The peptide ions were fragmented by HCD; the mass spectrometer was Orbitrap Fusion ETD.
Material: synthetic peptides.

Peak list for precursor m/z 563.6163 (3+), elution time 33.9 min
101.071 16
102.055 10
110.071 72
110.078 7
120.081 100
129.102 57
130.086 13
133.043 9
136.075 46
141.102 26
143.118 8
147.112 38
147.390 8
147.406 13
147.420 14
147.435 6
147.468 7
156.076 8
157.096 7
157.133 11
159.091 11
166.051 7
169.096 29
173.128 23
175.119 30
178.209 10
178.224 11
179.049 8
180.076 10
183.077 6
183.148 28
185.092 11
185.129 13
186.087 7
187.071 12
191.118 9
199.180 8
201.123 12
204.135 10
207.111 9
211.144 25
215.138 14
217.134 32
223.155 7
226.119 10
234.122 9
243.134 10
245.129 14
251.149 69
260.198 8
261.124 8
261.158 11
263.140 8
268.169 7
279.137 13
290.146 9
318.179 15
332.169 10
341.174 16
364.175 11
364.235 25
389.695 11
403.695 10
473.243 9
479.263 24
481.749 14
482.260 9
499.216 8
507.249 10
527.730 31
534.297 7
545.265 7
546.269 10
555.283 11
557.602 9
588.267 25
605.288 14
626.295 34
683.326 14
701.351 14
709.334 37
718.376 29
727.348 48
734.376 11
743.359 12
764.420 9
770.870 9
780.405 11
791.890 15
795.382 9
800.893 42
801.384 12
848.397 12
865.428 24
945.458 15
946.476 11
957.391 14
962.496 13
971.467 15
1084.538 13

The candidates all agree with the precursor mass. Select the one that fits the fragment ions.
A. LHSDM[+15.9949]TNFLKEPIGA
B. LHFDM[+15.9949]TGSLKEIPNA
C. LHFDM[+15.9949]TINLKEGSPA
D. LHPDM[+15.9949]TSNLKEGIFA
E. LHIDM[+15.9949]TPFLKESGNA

Chosen: E (LHIDM[+15.9949]TPFLKESGNA). Per candidate, the matched b and y ions number 2 for A, 2 for B, 1 for C, 1 for D and 15 for E.

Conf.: near certain, 99%
Fragment assignments: 261.124 = y3 | 605.288 = y6 | 718.376 = y7 | 865.428 = y8 | 962.496 = y9 | 481.749 = y9^2 | 251.149 = b2 | 364.235 = b3 | 479.263 = b4 | 626.295 = b5 | 727.348 = b6 | 364.175 = b6^2 | 971.467 = b8 | 1084.538 = b9 | 743.359 = b13^2 | 186.087 = y2-H2O | 187.071 = y2-NH3 | 588.267 = y6-NH3 | 701.351 = y7-NH3 | 848.397 = y8-NH3 | 945.458 = y9-NH3 | 473.243 = y9-NH3^2 | 709.334 = b6-H2O | 403.695 = b7-H2O^2 | 734.376 = b13-H2O^2 | 791.890 = b14-NH3^2 | 223.155 = a2 | 557.602 = parent-H2O^3 | 217.134 = internal PF-CO | 245.129 = internal PF | 261.158 = internal FL | 102.055 = immonium E | 110.071 = immonium H | 120.081 = immonium F | 946.476 = y9-NH3 iso1